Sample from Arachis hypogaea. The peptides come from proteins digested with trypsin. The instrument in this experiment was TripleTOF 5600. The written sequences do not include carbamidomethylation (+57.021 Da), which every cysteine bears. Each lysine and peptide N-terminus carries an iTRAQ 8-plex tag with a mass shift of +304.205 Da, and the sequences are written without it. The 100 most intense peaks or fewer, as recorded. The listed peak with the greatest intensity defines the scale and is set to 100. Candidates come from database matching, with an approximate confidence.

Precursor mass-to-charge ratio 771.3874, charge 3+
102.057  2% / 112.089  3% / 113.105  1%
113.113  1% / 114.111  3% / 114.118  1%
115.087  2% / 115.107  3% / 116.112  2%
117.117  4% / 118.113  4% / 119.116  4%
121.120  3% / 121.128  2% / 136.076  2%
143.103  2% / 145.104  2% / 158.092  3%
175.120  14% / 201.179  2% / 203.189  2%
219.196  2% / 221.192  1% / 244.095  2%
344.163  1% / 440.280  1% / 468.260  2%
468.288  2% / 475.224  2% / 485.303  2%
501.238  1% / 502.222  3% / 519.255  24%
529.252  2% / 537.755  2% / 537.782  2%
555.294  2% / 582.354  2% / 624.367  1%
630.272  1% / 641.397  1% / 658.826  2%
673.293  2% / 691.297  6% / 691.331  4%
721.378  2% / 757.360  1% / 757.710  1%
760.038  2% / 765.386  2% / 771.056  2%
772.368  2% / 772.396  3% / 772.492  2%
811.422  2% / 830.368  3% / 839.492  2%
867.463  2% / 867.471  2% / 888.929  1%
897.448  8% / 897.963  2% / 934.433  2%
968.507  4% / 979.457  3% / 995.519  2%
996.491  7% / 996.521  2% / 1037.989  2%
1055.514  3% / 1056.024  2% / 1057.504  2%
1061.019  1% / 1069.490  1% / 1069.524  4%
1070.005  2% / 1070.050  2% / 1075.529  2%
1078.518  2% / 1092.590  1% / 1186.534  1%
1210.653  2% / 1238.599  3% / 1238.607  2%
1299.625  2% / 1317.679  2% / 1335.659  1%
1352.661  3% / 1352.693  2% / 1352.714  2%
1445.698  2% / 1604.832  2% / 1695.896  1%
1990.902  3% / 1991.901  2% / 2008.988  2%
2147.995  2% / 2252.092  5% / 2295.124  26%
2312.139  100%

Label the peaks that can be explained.
y1 175.120
y5 519.255
y7 691.297
y10++ 537.755
y12++ 658.826
y13 1445.698
b2 624.367
b4 867.463
b5 996.491
b6++ 555.294
b7 1238.607
b8 1352.661
b10++ 811.422
b12++ 897.448
b15 2008.988
b16++ 1069.524
y1-NH3 158.092
y5-H2O 501.238
y5-NH3 502.222
y7-H2O 673.293
y8-NH3 830.368
y10-NH3 1057.504
y10-NH3++ 529.252
y11-NH3 1186.534
y12-NH3 1299.625
b3-NH3 721.378
b5-NH3 979.457
b8-NH3 1335.659
b10-NH3 1604.832
b12-NH3++ 888.929
a1 440.280
a5 968.507
prec-H2O+++ 765.386
prec 2312.139
immonium Y 136.076
tag reporter 113.105
tag reporter 113.113
tag reporter 114.111
tag reporter 114.118
tag reporter 115.107
tag reporter 116.112
tag reporter 117.117
tag reporter 118.113
tag reporter 119.116
tag reporter 121.120

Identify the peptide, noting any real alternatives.
1. YRNEELENLRGDGTGER - 0.99

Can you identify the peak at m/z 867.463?
Identity of m/z 867.463: b4 - the first 4 residues (YRNE), charge 1+.

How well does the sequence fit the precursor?
Calculation gives m/z 771.3893, hence an error of -2.4 ppm.